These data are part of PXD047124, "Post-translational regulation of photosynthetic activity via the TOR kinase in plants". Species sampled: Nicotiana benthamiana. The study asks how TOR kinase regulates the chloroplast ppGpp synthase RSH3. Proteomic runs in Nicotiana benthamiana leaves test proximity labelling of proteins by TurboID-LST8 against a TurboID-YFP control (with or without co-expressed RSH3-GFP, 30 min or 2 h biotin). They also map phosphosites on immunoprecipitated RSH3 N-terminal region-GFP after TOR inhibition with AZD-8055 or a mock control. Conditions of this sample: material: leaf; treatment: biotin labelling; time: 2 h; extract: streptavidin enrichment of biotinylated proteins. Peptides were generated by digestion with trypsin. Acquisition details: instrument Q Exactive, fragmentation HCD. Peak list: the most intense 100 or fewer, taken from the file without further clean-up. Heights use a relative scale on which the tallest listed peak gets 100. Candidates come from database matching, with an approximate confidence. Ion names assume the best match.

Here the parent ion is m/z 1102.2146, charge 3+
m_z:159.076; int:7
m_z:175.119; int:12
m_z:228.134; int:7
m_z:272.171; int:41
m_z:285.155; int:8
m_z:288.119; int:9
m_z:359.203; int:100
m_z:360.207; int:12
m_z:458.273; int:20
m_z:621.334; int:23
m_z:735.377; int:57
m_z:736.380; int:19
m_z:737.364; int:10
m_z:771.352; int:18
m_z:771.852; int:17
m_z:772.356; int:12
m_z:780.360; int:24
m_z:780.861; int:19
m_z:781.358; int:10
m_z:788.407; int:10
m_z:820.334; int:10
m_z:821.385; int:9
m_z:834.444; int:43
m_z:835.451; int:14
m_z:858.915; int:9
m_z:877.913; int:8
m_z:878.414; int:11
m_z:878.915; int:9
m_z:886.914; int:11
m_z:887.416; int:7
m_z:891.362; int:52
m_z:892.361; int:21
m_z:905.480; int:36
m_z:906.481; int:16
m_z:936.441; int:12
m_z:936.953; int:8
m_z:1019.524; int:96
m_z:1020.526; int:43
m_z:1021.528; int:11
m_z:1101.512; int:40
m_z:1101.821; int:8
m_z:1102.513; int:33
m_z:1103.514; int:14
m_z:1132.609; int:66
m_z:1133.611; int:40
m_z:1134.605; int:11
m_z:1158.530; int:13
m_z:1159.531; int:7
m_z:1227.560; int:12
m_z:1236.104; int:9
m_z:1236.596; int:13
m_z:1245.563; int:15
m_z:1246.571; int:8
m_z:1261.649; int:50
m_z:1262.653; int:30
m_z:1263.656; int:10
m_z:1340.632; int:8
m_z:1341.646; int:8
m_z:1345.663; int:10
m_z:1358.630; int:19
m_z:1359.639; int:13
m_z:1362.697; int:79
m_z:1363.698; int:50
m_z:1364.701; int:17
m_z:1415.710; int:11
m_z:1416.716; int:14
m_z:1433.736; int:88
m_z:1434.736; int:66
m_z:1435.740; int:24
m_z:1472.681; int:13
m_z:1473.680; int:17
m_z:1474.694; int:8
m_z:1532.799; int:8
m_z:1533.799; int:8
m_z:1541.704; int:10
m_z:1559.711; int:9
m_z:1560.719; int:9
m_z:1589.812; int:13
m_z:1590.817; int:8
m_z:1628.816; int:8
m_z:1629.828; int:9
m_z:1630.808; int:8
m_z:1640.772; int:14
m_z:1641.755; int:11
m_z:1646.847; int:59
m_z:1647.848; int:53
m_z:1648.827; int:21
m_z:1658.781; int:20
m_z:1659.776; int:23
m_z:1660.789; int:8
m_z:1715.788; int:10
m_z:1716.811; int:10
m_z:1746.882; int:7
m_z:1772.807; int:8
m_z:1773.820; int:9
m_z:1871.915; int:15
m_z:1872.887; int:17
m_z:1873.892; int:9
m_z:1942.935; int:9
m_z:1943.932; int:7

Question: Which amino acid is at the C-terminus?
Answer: The residue is arginine (R).

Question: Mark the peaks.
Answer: [(175.119, "y1"), (272.171, "y2"), (359.203, "y3"), (458.273, "y4"), (621.334, "y5"), (735.377, "y6"), (834.444, "y7"), (905.480, "y8"), (1019.524, "y9"), (1132.609, "y10"), (1261.649, "y11"), (1362.697, "y12"), (1433.736, "y13"), (1532.799, "y14"), (1589.812, "y15"), (1646.847, "y16"), (159.076, "b2"), (288.119, "b3"), (820.334, "b7"), (891.362, "b8"), (1158.530, "b11"), (1245.563, "b12"), (1358.630, "b13"), (1472.681, "b14"), (1559.711, "b15"), (780.360, "b15^2"), (1658.781, "b16"), (1715.788, "b17"), (1772.807, "b18"), (886.914, "b18^2"), (936.441, "b19^2"), (1942.935, "b20"), (1236.104, "b25^2"), (1345.663, "y12-NH3"), (1416.716, "y13-NH3"), (1629.828, "y16-NH3"), (1340.632, "b13-H2O"), (1541.704, "b15-H2O"), (771.352, "b15-H2O^2"), (1640.772, "b16-H2O"), (1641.755, "b16-NH3"), (821.385, "b16-NH3^2"), (877.913, "b18-H2O^2"), (228.134, "LN internal"), (285.155, "NAV internal"), (360.207, "y3 iso1"), (736.380, "y6 iso1"), (771.852, "b15-H2O^2 iso1"), (772.356, "b15-H2O^2 iso2"), (780.861, "b15^2 iso1"), (781.358, "b15^2 iso2"), (835.451, "y7 iso1"), (878.414, "b18-H2O^2 iso1"), (878.915, "b18-H2O^2 iso2"), (887.416, "b18^2 iso1"), (892.361, "b8 iso1"), (906.481, "y8 iso1"), (1020.526, "y9 iso1"), (1021.528, "y9 iso2"), (1133.611, "y10 iso1"), (1134.605, "y10 iso2"), (1159.531, "b11 iso1"), (1236.596, "b25^2 iso1"), (1246.571, "b12 iso1"), (1262.653, "y11 iso1"), (1263.656, "y11 iso2"), (1341.646, "b13-H2O iso1"), (1359.639, "b13 iso1"), (1363.698, "y12 iso1"), (1364.701, "y12 iso2"), (1434.736, "y13 iso1"), (1435.740, "y13 iso2"), (1473.680, "b14 iso1"), (1474.694, "b14 iso2"), (1533.799, "y14 iso1"), (1560.719, "b15 iso1"), (1590.817, "y15 iso1"), (1647.848, "y16 iso1"), (1659.776, "b16 iso1"), (1660.789, "b16 iso2"), (1773.820, "b18 iso1"), (1943.932, "b20 iso1")]

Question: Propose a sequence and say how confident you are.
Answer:
  SAEYMTHAPLGSLNSVGGVATEINAVNYVSPR, firm